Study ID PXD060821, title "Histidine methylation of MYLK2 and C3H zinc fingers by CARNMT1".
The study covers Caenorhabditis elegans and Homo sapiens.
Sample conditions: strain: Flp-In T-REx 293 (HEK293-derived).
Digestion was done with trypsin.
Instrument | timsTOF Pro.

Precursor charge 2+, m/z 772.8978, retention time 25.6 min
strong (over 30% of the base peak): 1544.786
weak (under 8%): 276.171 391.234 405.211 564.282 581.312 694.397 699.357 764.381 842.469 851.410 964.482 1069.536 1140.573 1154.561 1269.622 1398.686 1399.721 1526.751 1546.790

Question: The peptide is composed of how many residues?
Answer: It has 12 residues.

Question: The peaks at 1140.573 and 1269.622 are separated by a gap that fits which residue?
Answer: The gap equals 129.049 and corresponds to glutamate (E), which has a residue mass of 129.043.

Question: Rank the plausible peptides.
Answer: FKEANNFLW[Trp->Kynurenin]PFK - 90%

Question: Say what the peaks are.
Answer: y3 = 391.234 | y4 = 581.312 | y5 = 694.397 | y8 = 1069.536 | y9 = 1140.573 | y10 = 1269.622 | y11++ = 699.357 | b2 = 276.171 | b3 = 405.211 | b7 = 851.410 | b8 = 964.482 | b9 = 1154.561 | b11 = 1398.686 | y4-NH3 = 564.282 | p-NH3++ = 764.381 | p = 1544.786